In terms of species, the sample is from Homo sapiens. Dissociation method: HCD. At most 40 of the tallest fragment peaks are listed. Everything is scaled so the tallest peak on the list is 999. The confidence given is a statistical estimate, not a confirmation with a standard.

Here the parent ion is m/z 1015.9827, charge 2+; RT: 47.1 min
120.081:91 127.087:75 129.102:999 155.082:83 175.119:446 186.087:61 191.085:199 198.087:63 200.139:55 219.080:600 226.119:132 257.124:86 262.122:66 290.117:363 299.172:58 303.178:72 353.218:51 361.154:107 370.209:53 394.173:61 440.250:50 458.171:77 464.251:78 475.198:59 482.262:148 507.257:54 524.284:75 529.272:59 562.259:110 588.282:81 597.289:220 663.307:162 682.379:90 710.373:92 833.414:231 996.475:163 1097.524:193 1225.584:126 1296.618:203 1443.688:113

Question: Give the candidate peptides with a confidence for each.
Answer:
1) M(ox)AAANLFAQTYGLTGSQDR (99%)

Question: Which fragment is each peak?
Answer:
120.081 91 imm. F
127.087 75 none
129.102 999 none
155.082 83 b2-CH4SO
175.119 446 y1
186.087 61 AN internal
191.085 199 a2
198.087 63 none
200.139 55 none
219.080 600 b2
226.119 132 b3-CH4SO
257.124 86 AAN internal
262.122 66 a3
290.117 363 b3
299.172 58 ANL internal
303.178 72 none
353.218 51 none
361.154 107 b4
370.209 53 AANL internal
394.173 61 none
440.250 50 none
458.171 77 b5-NH3
464.251 78 none
475.198 59 b5
482.262 148 none
507.257 54 none
524.284 75 b6-CH4SO
529.272 59 none
562.259 110 y5
588.282 81 b6
597.289 220 none
663.307 162 y6
682.379 90 none
710.373 92 none
833.414 231 y8
996.475 163 y9
1097.524 193 y10
1225.584 126 y11
1296.618 203 y12
1443.688 113 y13

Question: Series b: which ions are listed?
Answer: b2, b3, b4, b5 and b6.

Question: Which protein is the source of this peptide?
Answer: Ubiquitin-like modifier-activating enzyme 1 (UBA1, P22314), residues 766 to 784.